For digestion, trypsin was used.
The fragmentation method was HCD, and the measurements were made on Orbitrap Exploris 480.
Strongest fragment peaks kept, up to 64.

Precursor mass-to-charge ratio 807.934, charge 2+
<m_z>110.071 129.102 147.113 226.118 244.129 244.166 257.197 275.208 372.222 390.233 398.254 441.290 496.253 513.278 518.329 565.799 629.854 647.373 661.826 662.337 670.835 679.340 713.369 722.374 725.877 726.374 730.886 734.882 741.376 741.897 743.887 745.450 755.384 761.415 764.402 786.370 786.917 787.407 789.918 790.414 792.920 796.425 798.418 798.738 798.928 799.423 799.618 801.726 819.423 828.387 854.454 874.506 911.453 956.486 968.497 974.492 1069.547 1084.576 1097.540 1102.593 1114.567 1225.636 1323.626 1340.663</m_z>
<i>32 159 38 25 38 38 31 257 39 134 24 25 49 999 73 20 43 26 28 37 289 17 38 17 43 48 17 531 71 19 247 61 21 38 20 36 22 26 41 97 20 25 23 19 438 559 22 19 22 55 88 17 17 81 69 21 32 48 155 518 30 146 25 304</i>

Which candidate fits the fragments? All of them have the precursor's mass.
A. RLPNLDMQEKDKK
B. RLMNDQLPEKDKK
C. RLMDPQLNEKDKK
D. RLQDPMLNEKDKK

D; RLQDPMLNEKDKK.

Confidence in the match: 99%
Peak identities:
129.102,y1-H2O
147.113,y1
244.129,internal-KD
257.197,y2-H2O
275.208,y2
372.222,y3-H2O
390.233,y3
398.254,b3
496.253,b4-NH3
513.278,b4
518.329,y4
647.373,y5
661.826,b11-H2O 2+
670.835,b11 2+
713.369,internal-PMLNEK
725.877,b12-H2O 2+
726.374,b12-NH3 2+
734.882,b12 2+
741.376,b6
761.415,y6
798.928,precursor-H2O 2+
799.423,precursor-NH3 2+
854.454,b7
874.506,y7
968.497,b8
1069.547,a9
1084.576,y9-H2O
1097.540,b9
1102.593,y9
1225.636,b10
1323.626,b11-NH3
1340.663,b11